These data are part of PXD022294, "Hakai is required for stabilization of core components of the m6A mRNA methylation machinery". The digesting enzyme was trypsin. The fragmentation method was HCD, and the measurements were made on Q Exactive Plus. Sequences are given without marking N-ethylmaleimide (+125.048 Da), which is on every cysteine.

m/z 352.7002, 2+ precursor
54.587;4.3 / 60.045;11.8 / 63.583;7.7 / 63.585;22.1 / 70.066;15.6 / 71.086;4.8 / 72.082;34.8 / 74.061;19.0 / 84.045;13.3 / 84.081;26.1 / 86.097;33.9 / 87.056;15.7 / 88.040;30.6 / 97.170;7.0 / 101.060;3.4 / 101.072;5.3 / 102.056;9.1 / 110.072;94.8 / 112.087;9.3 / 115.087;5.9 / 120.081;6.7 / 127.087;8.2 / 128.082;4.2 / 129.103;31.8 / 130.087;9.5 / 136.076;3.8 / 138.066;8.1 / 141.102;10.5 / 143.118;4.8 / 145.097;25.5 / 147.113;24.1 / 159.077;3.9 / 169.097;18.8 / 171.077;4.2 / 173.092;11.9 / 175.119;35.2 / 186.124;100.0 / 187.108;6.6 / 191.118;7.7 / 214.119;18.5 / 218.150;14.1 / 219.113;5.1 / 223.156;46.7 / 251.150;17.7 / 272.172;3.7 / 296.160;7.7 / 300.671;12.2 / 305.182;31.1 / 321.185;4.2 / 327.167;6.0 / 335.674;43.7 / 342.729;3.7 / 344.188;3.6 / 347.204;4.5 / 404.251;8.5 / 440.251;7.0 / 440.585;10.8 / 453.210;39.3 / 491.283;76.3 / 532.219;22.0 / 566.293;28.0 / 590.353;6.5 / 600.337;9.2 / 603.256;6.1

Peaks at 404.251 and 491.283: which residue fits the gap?
The gap amounts to 87.032; the matching residue is serine (S) at residue mass 87.032.

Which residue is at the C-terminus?
Lysine (K)

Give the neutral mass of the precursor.
(m/z − 1.00728) × 2 = 703.386 Da.

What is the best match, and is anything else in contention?
#1 NVSVSAK (0.99)

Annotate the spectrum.
mz,ion
147.113,y_1
218.150,y_2
305.182,y_3
404.251,y_4
491.283,y_5
590.353,y_6
214.119,b_2
129.103,y_1-H2O
130.087,y_1-NH3
87.056,a_1
186.124,a_2
344.188,precursor-NH3(2+)
60.045,Imm-S
72.082,Imm-V
84.081,Imm-K-NH3

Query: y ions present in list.
y1, y2, y3, y4, y5 and y6.

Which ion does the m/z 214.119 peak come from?
m/z 214.119, ion b_2, the first 2 residues (NV), charge 1+.

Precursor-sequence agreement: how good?
The calculated value is m/z 352.7005, and the resulting error is -0.9 ppm.